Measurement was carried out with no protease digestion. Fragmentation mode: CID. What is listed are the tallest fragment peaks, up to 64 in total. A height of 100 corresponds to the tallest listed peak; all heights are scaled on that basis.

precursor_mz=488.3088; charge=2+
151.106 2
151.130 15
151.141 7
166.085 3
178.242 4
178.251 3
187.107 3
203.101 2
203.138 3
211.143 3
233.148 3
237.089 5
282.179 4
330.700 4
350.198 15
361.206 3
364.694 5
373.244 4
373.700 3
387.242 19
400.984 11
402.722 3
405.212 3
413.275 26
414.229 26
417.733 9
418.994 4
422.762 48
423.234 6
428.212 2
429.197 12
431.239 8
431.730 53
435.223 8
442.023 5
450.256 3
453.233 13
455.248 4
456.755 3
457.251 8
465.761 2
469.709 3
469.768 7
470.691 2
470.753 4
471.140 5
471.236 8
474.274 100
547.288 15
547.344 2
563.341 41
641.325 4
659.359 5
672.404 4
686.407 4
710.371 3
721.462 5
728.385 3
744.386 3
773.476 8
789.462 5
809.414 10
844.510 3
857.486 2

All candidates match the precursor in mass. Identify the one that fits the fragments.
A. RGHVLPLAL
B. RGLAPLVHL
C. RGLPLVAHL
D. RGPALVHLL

Which one? A, RGHVLPLAL.

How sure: 99%
Explained peaks:
m/z 422.762: b8(2+)
m/z 563.341: b5
m/z 413.275: y4
m/z 387.242: b7(2+)
m/z 773.476: b7
m/z 282.179: int(PLA)
m/z 330.700: b6(2+)
m/z 450.256: b4
m/z 203.138: y2
m/z 844.510: b8